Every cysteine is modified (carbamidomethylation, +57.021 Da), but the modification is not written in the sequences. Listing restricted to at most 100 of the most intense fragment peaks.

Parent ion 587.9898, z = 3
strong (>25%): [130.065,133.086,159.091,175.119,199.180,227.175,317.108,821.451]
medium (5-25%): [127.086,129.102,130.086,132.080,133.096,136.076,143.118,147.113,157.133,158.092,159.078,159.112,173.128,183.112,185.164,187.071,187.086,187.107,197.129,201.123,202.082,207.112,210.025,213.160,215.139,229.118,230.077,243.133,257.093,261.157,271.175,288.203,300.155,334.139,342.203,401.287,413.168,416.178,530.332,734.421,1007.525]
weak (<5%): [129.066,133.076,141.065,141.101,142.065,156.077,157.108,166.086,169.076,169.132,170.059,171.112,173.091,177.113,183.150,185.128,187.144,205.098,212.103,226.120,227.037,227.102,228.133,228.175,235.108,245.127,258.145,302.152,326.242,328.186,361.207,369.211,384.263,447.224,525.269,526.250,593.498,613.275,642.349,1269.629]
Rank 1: LLVSNDLWSFGELLR
Conf.: almost certain, 99%
Modified residues: none
Molecular formula: C82H128N20O23
Precursor mass error: +0.8 ppm
Bonds covered: 10 of 14
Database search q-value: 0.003
Observed mass: 1760.948 Da
Order not fixed by the main ion series: S4-D6, F10-G11
Assignments: 157.11 (y1-H2O), 158.09 (y1-NH3), 159.09 (immonium W), 175.12 (y1), 199.18 (a2), 227.18 (b2), 271.18 (y2-NH3), 288.20 (y2), 300.16 (int(GEL)), 317.11 (int(SND)), 326.24 (b3), 334.14 (int(FGE)), 384.26 (y3-NH3), 401.29 (y3), 416.18 (int(VSND)), 447.22 (int(FGEL)), 530.33 (y4), 642.35 (b6), 734.42 (y6), 821.45 (y7), 1007.53 (y8)

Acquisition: The peptides result from digestion with trypsin. These are HCD spectra.